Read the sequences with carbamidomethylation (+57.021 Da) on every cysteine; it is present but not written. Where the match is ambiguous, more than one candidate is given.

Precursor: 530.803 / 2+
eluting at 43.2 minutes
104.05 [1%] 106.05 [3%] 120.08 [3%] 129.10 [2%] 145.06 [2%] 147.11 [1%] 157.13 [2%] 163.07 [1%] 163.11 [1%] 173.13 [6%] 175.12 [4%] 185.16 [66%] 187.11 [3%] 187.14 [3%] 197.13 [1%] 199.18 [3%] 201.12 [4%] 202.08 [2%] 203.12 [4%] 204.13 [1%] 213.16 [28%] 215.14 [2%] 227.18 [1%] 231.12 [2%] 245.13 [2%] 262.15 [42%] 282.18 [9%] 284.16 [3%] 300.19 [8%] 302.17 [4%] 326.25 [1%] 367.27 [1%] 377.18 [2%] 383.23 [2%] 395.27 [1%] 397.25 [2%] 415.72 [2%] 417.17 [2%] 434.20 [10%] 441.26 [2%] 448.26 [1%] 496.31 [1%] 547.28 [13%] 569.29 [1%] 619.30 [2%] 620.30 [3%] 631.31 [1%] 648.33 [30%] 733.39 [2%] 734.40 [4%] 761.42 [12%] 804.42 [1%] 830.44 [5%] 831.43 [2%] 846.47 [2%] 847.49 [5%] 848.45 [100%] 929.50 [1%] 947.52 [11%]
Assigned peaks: 175.12: y1 +R, 262.15: y2 +S, 377.18: y3 +D, 434.20: y4 +G, 547.28: y5 +I, 648.33: y6 +T, 761.42: y7 +L, 848.45: y8 +S, 947.52: y9 +V, 213.16: b2 +IV, 300.19: b3 +S, 245.13: y2-NH3, 417.17: y4-NH3, 830.44: y8-H2O, 415.72: y8-H2O++, 929.50: y9-H2O, 282.18: b3-H2O, 395.27: b4-H2O, 496.31: b5-H2O, 185.16: a2, 173.13: int(SL-CO), 187.11: int(VS), 187.14: int(LT-CO), 197.13: int(LT-H2O), 201.12: int(SL), 215.14: int(LT), 284.16: int(SLT-H2O), 302.17: int(SLT)
Assignment: IVSLTIGDSR (99%)
Mods: none
Molecular formula: C45H81N13O16
Observed mass: 1059.591 Da

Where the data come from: Digestion: trypsin. Instrument: Q Exactive (fragmentation by HCD).